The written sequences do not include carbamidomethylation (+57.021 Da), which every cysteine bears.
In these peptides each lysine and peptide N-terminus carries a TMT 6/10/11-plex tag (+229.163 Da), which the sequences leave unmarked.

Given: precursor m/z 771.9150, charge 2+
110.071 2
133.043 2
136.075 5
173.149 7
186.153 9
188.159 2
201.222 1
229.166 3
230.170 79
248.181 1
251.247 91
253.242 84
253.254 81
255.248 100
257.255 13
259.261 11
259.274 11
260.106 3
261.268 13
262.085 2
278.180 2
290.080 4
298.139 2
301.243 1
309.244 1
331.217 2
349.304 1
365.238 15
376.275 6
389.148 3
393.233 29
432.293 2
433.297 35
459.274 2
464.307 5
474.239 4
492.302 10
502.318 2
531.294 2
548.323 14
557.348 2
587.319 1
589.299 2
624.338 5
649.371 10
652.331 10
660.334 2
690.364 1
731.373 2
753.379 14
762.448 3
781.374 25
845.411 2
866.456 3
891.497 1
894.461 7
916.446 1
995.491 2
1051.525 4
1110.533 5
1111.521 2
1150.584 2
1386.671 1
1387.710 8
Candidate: VYCEITDGK [70%]; YVCEITDGK [25%]
Observed mass: 1541.815 Da
Fragment ions, assuming the first: 133.043 [imm. C(cam)], 136.075 [imm. Y], 230.170 [tag ion], 301.243 [a1], 376.275 [y1], 433.297 [y2], 464.307 [a2], 492.302 [b2], 531.294 [y3-17], 548.323 [y3], 624.338 [a3], 649.371 [y4], 652.331 [b3], 753.379 [a4], 762.448 [y5], 781.374 [b4], 891.497 [y6], 894.461 [b5], 1051.525 [y7], 1110.533 [b7]

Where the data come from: Sampled organism(s): Mytilus galloprovincialis. Conditions of this sample: material: oocytes; multiplexed conditions: seawater control, DMSO 1.5 M, ethylene glycol 1.5 M, each cryoprotectant with flash freezing or monitored slow freezing; fraction: 3. enzyme=trypsin. Instrument = LTQ Orbitrap Elite.